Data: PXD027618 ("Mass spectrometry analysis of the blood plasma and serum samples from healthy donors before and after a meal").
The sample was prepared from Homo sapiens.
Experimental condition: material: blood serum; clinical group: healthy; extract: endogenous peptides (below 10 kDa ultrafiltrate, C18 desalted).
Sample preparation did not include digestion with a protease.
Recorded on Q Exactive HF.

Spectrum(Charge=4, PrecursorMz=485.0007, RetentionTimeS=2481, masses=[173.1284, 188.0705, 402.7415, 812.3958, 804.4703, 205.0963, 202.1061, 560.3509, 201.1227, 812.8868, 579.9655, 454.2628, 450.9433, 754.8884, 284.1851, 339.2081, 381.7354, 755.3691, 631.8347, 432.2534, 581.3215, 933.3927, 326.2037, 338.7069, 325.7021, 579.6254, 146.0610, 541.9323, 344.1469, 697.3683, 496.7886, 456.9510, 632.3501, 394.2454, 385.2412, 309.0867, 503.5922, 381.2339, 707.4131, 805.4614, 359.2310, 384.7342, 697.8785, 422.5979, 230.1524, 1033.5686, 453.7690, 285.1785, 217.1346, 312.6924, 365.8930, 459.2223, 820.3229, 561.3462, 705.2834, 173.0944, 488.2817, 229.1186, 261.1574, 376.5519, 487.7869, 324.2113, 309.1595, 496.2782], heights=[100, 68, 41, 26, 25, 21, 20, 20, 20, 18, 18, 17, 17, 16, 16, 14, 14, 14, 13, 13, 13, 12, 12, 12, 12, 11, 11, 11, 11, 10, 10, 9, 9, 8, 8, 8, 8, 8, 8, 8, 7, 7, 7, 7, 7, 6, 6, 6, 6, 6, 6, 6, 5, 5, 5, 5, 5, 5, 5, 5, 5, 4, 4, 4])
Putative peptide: SLLDDMTKNDPFKARVS
Confidence: very high, 99%
Modified residues: none; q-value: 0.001; Protein: Zyxin (ZYX, Q15942); Position in protein: 153-169
Peak labels:
- a2, 173.1284
- b2, 201.1227
- LDD internal, 344.1469
- y7^2, 402.7415
- y4, 432.2534
- TKND internal, 459.2223
- y13^3, 503.5922
- y14^3, 541.9323
- y5, 560.3509
- y15^3, 579.6254
- y15^3+i, 579.9655
- y10^2, 581.3215
- y11^2, 631.8347
- y12^2, 697.3683
- y6, 707.4131
- y13^2, 754.8884
- y7, 804.4703
- y14^2, 812.3958